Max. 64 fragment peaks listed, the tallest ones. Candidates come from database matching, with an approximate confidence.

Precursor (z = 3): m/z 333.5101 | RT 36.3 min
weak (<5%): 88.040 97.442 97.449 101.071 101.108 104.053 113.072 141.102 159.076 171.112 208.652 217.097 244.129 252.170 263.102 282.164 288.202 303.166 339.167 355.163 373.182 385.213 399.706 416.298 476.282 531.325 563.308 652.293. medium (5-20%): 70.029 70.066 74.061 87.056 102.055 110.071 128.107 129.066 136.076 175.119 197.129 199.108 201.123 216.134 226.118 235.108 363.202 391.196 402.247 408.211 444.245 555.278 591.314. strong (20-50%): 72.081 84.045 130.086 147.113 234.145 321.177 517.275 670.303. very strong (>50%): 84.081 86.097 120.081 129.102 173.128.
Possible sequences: {"SLKDFSSSK": "very strong, 99%"}
PTMs: none | Monoisotopic mass: 997.5080 Da | Mass error: +0.4 ppm | Intensity explained: 72% | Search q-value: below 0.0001 | Protein match: Syntaxin-binding protein 1 (Stxbp1, O08599) | Residues: 306-314 | Species: Mus musculus | Residues the ladder does not order: S1-L2
Fragment assignments:
y1++ 74.061
imm. K-NH3 84.081
imm. L/I 86.097
imm. D 88.040
imm. K 101.108
imm. F 120.081
y1-H2O 129.102
y1-NH3 130.086
y1 147.113
a2 173.128
b2 201.123
y2-H2O 216.134
internal FS-H2O 217.097
y2 234.145
internal FS 235.108
internal KD 244.129
internal DF 263.102
y3-H2O 303.166
y3 321.177
internal KDF 391.196
y7++ 399.706
y4 408.211
b4 444.245
y5 555.278
b5 591.314
y6-H2O 652.293
y6 670.303

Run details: This one is from Mus musculus. Experimental condition: material: whole brain lysate immunoprecipitate; treatment: anti-Gαo IP, GTPγS; dose: 100 µM nucleotide; extract: gel plug in-gel tryptic digest. The proteins underwent trypsin digestion. Note that the data were acquired on Q Exactive Plus with HCD fragmentation.